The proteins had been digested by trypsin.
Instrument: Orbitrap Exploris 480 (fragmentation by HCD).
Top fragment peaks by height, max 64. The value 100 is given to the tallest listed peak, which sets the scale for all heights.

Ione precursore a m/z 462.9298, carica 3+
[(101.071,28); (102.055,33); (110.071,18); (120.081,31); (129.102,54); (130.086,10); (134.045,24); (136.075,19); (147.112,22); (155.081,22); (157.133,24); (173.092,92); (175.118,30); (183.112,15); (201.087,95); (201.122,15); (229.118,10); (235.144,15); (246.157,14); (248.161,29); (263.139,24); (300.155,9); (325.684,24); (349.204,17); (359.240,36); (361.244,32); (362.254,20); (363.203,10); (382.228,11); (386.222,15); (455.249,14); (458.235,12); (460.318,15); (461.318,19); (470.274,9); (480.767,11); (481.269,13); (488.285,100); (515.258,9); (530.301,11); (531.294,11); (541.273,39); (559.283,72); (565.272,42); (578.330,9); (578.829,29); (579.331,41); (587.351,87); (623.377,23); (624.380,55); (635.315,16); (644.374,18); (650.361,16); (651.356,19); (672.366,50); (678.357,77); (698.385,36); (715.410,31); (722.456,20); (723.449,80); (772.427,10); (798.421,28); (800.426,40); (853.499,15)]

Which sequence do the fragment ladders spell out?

With m/z 462.9298 and charge 3+, the precursor has a neutral mass of 1385.768 Da.

y ladder, read from the C-terminal end, beginning with water plus a proton (19.018):
y1 175.118: +156.100 = R
y2 246.157: +71.039 = A
y3 359.240: +113.083 = L/I
y4 488.285: +129.045 = E
y5 587.351: +99.066 = V
y6 715.410: +128.059 = Q
What remains between the final y ion and the whole peptide (MH+)? 671.36 = an unread stretch

From a start of one proton (1.007), the b ions read from the N-terminal end:
b 458.235: +457.228 = an unread stretch
b 559.283: +101.048 = T
b 672.366: +113.083 = L/I
b 800.426: +128.060 = Q

These singly charged ions give only part of the sequence: [457.228]TLQVELAR. Any L could be I.

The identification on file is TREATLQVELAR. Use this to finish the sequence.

457.228: TREA, 457.228 by calculation
The peptide's calculated mass is 1385.763 Da.

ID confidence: firm
Fragment annotation: 175.118: y1 +R, 246.157: y2 +A, 359.240: y3 +L, 488.285: y4 +E, 587.351: y5 +V, 715.410: y6 +Q, 458.235: b4, 559.283: b5 +T, 672.366: b6 +L, 800.426: b7 +Q, 470.274: y4-H2O, 698.385: y6-NH3, 349.204: y6-H2O++, 541.273: b5-H2O, 644.374: a6, 772.427: a7, 101.071: Imm-Q, 102.055: Imm-E